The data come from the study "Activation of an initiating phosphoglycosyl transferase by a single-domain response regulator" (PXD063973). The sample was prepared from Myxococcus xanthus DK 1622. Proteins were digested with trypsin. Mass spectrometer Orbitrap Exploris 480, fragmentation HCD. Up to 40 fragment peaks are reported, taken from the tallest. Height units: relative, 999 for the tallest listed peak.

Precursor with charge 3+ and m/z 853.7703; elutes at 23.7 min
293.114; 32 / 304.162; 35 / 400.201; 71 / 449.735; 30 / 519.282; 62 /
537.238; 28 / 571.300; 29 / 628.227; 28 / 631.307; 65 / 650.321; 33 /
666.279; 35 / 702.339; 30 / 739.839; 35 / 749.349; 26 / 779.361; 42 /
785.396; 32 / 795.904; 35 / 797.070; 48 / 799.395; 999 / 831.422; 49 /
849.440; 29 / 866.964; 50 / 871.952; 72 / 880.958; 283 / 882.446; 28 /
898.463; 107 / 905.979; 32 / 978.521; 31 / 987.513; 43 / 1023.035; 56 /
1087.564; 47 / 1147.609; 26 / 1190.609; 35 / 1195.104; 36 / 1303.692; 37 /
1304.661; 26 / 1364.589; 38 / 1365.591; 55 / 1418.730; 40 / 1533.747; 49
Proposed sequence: GLSQEAYLKAEIDDKVPAPTEER - 99%
Modified residues: none | Calculated mass: 2558.2864 Da | Error: +1.0 ppm | Cleavages seen: 16 of 22 | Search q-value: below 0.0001 | Species: Myxococcus xanthus | Measured neutral mass: 2558.289 Da | Residues the ladder does not order: G1-L2, S3-Q4, A10-E11, P19-E21, E22-R23
Peak labels:
293.114; 32 [none] / 304.162; 35 [y2] / 400.201; 71 [y7(2+)] / 449.735; 30 [y8(2+)] / 519.282; 62 [none] /
537.238; 28 [none] / 571.300; 29 [y10(2+)] / 628.227; 28 [none] / 631.307; 65 [y5] / 650.321; 33 [none] /
666.279; 35 [none] / 702.339; 30 [y6] / 739.839; 35 [none] / 749.349; 26 [b7] / 779.361; 42 [none] /
785.396; 32 [y14(2+)] / 795.904; 35 [none] / 797.070; 48 [y21(3+)] / 799.395; 999 [y7] / 831.422; 49 [b15(2+)] /
849.440; 29 [y15(2+)] / 866.964; 50 [none] / 871.952; 72 [b16-H2O(2+)] / 880.958; 283 [b16(2+)] / 882.446; 28 [none] /
898.463; 107 [y8] / 905.979; 32 [y16(2+)] / 978.521; 31 [y17-H2O(2+)] / 987.513; 43 [y17(2+)] / 1023.035; 56 [y18(2+)] /
1087.564; 47 [y19(2+)] / 1147.609; 26 [none] / 1190.609; 35 [b11] / 1195.104; 36 [y21(2+)] / 1303.692; 37 [b12] /
1304.661; 26 [none] / 1364.589; 38 [none] / 1365.591; 55 [none] / 1418.730; 40 [b13] / 1533.747; 49 [b14]